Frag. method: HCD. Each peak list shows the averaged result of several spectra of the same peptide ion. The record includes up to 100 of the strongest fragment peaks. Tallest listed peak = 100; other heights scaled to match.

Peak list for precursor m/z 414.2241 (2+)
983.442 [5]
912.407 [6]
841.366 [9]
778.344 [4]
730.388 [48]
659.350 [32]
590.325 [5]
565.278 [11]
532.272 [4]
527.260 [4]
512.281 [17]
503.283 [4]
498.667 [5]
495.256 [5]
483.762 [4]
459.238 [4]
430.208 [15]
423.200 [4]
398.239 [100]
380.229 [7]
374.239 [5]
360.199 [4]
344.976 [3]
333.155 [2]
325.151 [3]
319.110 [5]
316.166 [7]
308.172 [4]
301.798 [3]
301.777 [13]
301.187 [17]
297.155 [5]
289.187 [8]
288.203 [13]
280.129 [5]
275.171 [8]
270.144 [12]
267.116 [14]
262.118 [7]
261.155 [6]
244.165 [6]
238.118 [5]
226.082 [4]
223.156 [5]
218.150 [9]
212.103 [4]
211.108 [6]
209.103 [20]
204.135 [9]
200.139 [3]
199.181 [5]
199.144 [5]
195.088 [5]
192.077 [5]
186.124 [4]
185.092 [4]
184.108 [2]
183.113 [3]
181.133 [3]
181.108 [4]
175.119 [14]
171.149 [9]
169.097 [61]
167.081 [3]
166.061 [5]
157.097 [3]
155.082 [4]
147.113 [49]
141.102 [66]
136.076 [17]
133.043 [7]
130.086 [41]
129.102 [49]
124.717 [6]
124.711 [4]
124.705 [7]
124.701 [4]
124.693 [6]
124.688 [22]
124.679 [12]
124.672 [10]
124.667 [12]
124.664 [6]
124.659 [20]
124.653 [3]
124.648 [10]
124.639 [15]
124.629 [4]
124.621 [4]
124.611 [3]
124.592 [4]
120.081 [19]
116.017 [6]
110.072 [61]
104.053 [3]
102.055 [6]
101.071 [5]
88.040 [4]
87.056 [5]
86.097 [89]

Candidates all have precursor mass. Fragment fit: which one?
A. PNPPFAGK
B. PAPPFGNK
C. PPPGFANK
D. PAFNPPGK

Final answer: D, PAFNPPGK. Matches (b and y ions) = 5 for A, 5 for B, 3 for C and 11 for D.

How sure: firm
Assigned peaks:
398.239: y4
141.102: a2
169.097: b2
129.102: y1-H2O
147.113: y1
730.388: y7
130.086: y1-NH3
659.350: y6
120.081: F immonium
301.187: y3
512.281: y5
430.208: b4
204.135: y2
380.229: y4-H2O
316.166: b3
87.056: N immonium
495.256: y5-NH3
186.124: y2-H2O
527.260: b5
333.155: int(AFN)